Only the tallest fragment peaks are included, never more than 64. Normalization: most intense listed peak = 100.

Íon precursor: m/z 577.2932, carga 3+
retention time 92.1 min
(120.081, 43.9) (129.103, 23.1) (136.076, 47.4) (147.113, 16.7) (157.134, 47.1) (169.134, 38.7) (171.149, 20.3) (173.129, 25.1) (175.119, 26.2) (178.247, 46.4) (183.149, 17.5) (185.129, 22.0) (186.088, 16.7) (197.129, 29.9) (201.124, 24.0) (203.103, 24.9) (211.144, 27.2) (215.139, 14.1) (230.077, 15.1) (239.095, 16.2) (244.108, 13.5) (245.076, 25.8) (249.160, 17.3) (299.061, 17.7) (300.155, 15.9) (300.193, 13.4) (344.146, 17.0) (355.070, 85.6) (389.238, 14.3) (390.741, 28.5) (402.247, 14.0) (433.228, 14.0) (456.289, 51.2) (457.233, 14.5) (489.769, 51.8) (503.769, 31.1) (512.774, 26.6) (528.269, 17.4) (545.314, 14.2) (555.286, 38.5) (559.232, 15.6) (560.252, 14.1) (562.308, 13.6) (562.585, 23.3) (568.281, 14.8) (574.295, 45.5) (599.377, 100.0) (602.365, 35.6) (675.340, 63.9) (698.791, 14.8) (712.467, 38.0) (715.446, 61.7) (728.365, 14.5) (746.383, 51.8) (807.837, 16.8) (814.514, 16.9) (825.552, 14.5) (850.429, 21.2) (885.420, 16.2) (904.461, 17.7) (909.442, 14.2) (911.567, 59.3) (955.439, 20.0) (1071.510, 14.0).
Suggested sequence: ALDEVLEDVATGDVQR (0.99)
Mods: none
Formula: C72H120N20O29
Calculated monoisotopic mass: 1728.8530 Da
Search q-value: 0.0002
Observed mass: 1728.858 Da
Residues whose order the peaks leave open: A1-L2, E4-V5, L6-D8, G12-D13, V14-Q15
Assignments: 157.13 -> a2 | 175.12 -> y1 | 185.13 -> b2 | 300.16 -> b3 | 402.25 -> y3 | 528.27 -> b5 | 574.30 -> y5 | 675.34 -> y6 | 728.37 -> y7-H2O | 746.38 -> y7 | 885.42 -> b8 | 1071.51 -> y10-H2O
Apparently also in the isolation window: GWPVLTIVGGR [z=2] - 244.11 -> b2 | 602.37 -> y6 | 715.45 -> y7 | 814.51 -> y8 | 911.57 -> y9

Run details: The specimen is from Moorella thermoacetica ATCC 39073. Digestion: trypsin. Acquisition: HCD on Orbitrap Fusion Lumos.